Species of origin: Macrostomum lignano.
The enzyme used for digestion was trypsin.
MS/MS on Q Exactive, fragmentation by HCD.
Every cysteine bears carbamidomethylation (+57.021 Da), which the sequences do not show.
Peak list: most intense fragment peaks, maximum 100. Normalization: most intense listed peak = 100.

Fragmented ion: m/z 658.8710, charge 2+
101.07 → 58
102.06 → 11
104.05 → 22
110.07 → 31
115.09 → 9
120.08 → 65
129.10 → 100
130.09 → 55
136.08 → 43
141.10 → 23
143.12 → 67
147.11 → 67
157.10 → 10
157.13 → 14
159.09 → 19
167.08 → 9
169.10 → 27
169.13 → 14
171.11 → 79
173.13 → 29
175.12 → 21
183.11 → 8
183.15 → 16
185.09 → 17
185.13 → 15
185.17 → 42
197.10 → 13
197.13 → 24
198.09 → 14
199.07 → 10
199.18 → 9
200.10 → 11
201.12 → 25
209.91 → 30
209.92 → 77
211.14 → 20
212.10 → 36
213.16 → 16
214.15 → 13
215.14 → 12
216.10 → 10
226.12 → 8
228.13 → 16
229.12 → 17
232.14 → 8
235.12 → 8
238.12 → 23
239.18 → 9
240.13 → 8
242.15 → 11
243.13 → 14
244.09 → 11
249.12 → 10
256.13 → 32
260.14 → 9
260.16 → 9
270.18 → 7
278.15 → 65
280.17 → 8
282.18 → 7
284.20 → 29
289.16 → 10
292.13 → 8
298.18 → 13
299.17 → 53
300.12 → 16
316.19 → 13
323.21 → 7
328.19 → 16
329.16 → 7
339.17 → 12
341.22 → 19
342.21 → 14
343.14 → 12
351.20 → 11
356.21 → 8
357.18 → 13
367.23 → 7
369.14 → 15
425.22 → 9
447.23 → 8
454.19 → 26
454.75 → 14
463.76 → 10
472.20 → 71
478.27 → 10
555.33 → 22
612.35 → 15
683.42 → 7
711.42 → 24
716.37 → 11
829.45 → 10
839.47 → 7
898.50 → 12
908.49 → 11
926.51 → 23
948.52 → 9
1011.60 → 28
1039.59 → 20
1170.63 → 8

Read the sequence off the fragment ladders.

Converting the precursor at m/z 658.8710 (2+) to neutral mass gives 1315.727 Da.

y series read C-terminus first; origin at water plus a proton (19.018):
y1 147.11: +128.09 = K
y2 278.15: +131.04 = M
y4 478.27: +200.12 = a gap (could be L/I + S, or T + V, in either order)
Going from the last y ion to the whole peptide (MH+): 838.46 = a gap (residues unknown)

Start at 1.007 (a proton) and follow the b series from the N-terminus:
b 329.16: +328.15 = a gap (residues unknown)
b 555.33: +226.17 = possibly L/I + L/I
b 612.35: +57.02 = G
b 711.42: +99.07 = V
b 839.47: +128.05 = Q
b 926.51: +87.04 = S
b 1039.59: +113.08 = L/I
b 1170.63: +131.04 = M
(MH+ - H2O) less the final b ion: 128.09 = K

The steps fix <gap 328.15><gap 226.17>GVQSLMK, where a mass stands for residues that they leave open. L stands for leucine or isoleucine, which have the same mass.

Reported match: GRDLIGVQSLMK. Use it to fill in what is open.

GRD weighs 328.150, for the gap of 328.15.
LI weighs 226.168, for the gap of 226.17.
The peptide's calculated mass is 1315.728 Da.

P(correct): 0.99
Matched peaks:
* 101.07 = imm(Q)
* 104.05 = imm(M)
* 129.10 = y1-18
* 130.09 = y1-17
* 147.11 = y1
* 197.10 = b2-17
* 260.14 = y2-18
* 278.15 = y2
* 329.16 = b3
* 356.21 = b7^2
* 425.22 = b4-17
* 454.75 = b9-18^2
* 463.76 = b9^2
* 478.27 = y4
* 555.33 = b5
* 612.35 = b6
* 683.42 = a7
* 711.42 = b7
* 839.47 = b8
* 898.50 = a9
* 908.49 = b9-18
* 926.51 = b9
* 1011.60 = a10
* 1039.59 = b10
* 1170.63 = b11